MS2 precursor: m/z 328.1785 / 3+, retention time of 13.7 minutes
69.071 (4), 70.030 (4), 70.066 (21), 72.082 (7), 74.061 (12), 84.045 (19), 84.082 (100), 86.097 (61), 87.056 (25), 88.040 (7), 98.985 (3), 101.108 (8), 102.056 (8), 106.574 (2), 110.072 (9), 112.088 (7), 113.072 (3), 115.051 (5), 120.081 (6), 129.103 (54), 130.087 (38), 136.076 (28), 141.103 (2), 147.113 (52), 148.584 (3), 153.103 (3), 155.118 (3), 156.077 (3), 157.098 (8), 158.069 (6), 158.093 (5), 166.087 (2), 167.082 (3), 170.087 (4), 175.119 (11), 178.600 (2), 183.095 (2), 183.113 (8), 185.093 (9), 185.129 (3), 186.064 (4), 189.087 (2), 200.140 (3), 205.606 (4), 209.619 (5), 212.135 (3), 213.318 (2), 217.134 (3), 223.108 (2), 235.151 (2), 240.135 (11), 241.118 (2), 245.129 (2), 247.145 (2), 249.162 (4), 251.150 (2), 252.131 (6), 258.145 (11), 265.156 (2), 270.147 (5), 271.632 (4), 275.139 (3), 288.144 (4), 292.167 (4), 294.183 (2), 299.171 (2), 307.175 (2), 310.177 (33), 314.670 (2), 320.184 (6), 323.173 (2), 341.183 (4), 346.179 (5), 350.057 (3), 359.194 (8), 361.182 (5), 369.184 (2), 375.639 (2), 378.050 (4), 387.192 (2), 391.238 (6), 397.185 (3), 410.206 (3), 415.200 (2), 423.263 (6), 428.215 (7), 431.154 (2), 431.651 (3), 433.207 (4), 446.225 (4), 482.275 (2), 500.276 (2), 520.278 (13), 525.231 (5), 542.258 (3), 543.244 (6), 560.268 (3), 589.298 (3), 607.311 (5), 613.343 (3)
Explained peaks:
74.061 → y1++
84.045 → immonium E-H2O
84.082 → immonium K-NH3
86.097 → immonium L/I
87.056 → immonium N
101.108 → a1
102.056 → immonium E
129.103 → y1-H2O
130.087 → y1-NH3
136.076 → immonium Y
147.113 → y1
212.135 → y3++
240.135 → b2-H2O
241.118 → b2-NH3
258.145 → b2
271.632 → b5-H2O++
292.167 → y2-H2O
310.177 → y2
341.183 → b3-H2O
359.194 → b3
423.263 → y3
428.215 → b4-H2O
446.225 → b4
520.278 → y4-NH3
542.258 → b5-H2O
543.244 → b5-NH3
560.268 → b5
607.311 → y5-NH3
Shortlist:
1) KETSNLYK | almost certain
Calculated mass: 981.5131 Da
Error: +0.6 ppm
Explained intensity: 65%
Bonds covered: 6 of 7
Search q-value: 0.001
Observed mass: 981.514 Da
Residues whose order the peaks leave open: K1-E2

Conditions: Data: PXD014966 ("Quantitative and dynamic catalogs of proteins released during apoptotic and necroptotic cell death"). Organism: Homo sapiens. The sample: time: 7 h; method: label-free. Proteins were proteolysed with trypsin. Fragmentation | HCD.